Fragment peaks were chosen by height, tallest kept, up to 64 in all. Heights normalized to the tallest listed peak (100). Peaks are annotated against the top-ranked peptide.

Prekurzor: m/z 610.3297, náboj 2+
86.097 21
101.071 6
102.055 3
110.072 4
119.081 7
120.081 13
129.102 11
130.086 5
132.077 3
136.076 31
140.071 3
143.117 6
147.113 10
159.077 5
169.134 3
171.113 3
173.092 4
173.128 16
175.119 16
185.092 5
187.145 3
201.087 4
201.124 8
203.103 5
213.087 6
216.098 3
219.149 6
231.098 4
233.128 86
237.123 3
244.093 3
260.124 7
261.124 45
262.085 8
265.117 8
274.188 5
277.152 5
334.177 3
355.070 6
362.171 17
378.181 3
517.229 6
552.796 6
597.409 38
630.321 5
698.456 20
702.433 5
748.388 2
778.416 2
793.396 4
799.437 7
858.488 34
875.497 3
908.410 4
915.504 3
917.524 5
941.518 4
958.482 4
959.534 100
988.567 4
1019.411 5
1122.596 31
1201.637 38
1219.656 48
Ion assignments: y1+ +R at 175.12; y2+ +V at 274.19; y5+ +PLI at 597.41; y6+ +T at 698.46; y7+ +C[+57.0215] at 858.49; y8+ +T at 959.53; y9+ +Y at 1122.60; b2+ +PY at 261.12; b3+ +T at 362.17; y8-H2O+ at 941.52; y9-H2O++ at 552.80; a2+ at 233.13; a3+ at 334.18; prec+ at 1219.66; int YT-CO at 237.12; int TC[+57.0215] at 262.09; int YT at 265.12; L/I immonium at 86.10; Y immonium at 136.08
Sequence: PYTC[+57.0215]TPLIVR
Probability correct: 0.99
Matched intensity: 66%; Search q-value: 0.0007; Neutral mass: 1218.645 Da

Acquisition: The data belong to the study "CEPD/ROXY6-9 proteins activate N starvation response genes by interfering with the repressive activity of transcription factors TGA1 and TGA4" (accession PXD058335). The sample was sourced from Arabidopsis thaliana. Conditions of this sample: strain: Col-0; material: root; treatment: biotin 150 µM, 1 h; extract: streptavidin pull-down of biotinylated proteins. Proteolysis was carried out with trypsin. Instrument of acquisition: Q Exactive HF. Charge deconvolution was applied to those fragments whose charge was readable.